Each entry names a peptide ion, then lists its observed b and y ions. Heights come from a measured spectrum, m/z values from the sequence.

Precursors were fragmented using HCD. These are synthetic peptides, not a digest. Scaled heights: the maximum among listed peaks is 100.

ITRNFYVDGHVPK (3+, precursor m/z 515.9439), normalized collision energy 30
652.341 (rel. 100) "y6+"
795.415 (rel. 92) "b6+"
632.352 (rel. 89) "b5+"
244.166 (rel. 85) "y2+"
751.410 (rel. 57) "y7+"
716.870 (rel. 45) "y12++"
602.299 (rel. 36) "b10++"
588.296 (rel. 31) "y10++"
537.314 (rel. 27) "y5+"
147.113 (rel. 20) "y1+"
1066.532 (rel. 20) "b9+"
485.283 (rel. 15) "b4+"
376.208 (rel. 14) "y7++"
326.674 (rel. 13) "y6++"
343.234 (rel. 13) "y3+"
269.161 (rel. 12) "y5++"
1009.510 (rel. 11) "b8+"
651.833 (rel. 9) "b11++"
398.211 (rel. 8) "b6++"
215.139 (rel. 6) "b2+"
316.679 (rel. 6) "b5++"
666.346 (rel. 6) "y11++"
894.483 (rel. 6) "b7+"
240.650 (rel. 5) "y4++"
914.473 (rel. 5) "y8+"
371.240 (rel. 3) "b3+"
457.740 (rel. 2) "y8++"

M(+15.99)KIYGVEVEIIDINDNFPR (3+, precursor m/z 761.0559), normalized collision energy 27
990.464 (rel. 100) "y8+"
1065.529 (rel. 64) "b9+"
533.268 (rel. 61) "b9++"
762.353 (rel. 58) "y6+"
1103.548 (rel. 56) "y9+"
837.417 (rel. 40) "b7+"
875.437 (rel. 40) "y7+"
272.172 (rel. 27) "y2+"
1178.613 (rel. 25) "b10+"
708.375 (rel. 20) "b6+"
936.486 (rel. 20) "b8+"
468.747 (rel. 16) "b8++"
1216.632 (rel. 16) "y10+"
589.810 (rel. 13) "b10++"
648.310 (rel. 13) "y5+"
703.865 (rel. 11) "b12++"
419.212 (rel. 10) "b7++"
552.285 (rel. 10) "b4+"
1406.724 (rel. 7) "b12+"
389.222 (rel. 6) "b3+"
175.119 (rel. 5) "y1+"
1345.675 (rel. 5) "y11+"
276.138 (rel. 4) "b2+"
646.352 (rel. 4) "b11++"
609.307 (rel. 3) "b5+"
1291.697 (rel. 3) "b11+"
438.222 (rel. 2) "y7++"
817.429 (rel. 2) "b14++"
874.942 (rel. 2) "b15++"
1005.498 (rel. 2) "b17++"

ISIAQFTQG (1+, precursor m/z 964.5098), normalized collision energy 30
385.245 (rel. 100) "b4+"
201.123 (rel. 93) "b2+"
305.146 (rel. 73) "y3+"
204.098 (rel. 70) "y2+"
314.207 (rel. 63) "b3+"
513.303 (rel. 61) "b5+"
660.372 (rel. 42) "b6+"
452.214 (rel. 33) "y4+"
580.273 (rel. 25) "y5+"
761.419 (rel. 13) "b7+"
651.310 (rel. 9) "y6+"

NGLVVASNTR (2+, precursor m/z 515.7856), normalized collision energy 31
647.347 (rel. 100) "y6+"
746.416 (rel. 85) "y7+"
285.156 (rel. 84) "b3+"
548.279 (rel. 46) "y5+"
172.072 (rel. 31) "b2+"
477.242 (rel. 14) "y4+"
384.224 (rel. 13) "b4+"
859.500 (rel. 4) "y8+"
175.119 (rel. 2) "y1+"
390.210 (rel. 2) "y3+"
276.167 (rel. 1) "y2+"
916.521 (rel. 1) "y9+"

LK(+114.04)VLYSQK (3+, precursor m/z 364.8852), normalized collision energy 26
525.267 (rel. 100) "y4+"
362.203 (rel. 62) "y3+"
455.298 (rel. 42) "b3+"
638.351 (rel. 38) "y5+"
356.229 (rel. 22) "b2+"
737.419 (rel. 18) "y6+"
147.113 (rel. 14) "y1+"
568.382 (rel. 12) "b4+"
275.171 (rel. 11) "y2+"
263.137 (rel. 5) "y4++"
178.618 (rel. 2) "b2++"
319.679 (rel. 2) "y5++"
490.282 (rel. 2) "y7++"

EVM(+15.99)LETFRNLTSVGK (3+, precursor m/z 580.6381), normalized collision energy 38
204.134 (rel. 100) "y2+"
147.113 (rel. 40) "y1+"
626.338 (rel. 34) "y11++"
561.817 (rel. 27) "y10++"
682.880 (rel. 27) "y12++"
390.235 (rel. 19) "y4+"
303.203 (rel. 18) "y3+"
491.282 (rel. 13) "y5+"
229.118 (rel. 10) "b2+"
756.398 (rel. 7) "y13++"
1021.579 (rel. 7) "y9+"
1122.627 (rel. 7) "y10+"
1251.669 (rel. 7) "y11+"
437.759 (rel. 4) "y8++"
718.409 (rel. 4) "y7+"
376.154 (rel. 3) "b3+"

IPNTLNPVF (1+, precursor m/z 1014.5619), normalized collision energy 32
653.362 (rel. 100) "b6+"
426.235 (rel. 96) "b4+"
362.207 (rel. 48) "y3+"
539.319 (rel. 34) "b5+"
476.250 (rel. 26) "y4+"
325.187 (rel. 18) "b3+"
211.144 (rel. 16) "b2+"
901.478 (rel. 14) "y8+"
265.155 (rel. 11) "y2+"
750.414 (rel. 9) "b7+"
849.483 (rel. 8) "b8+"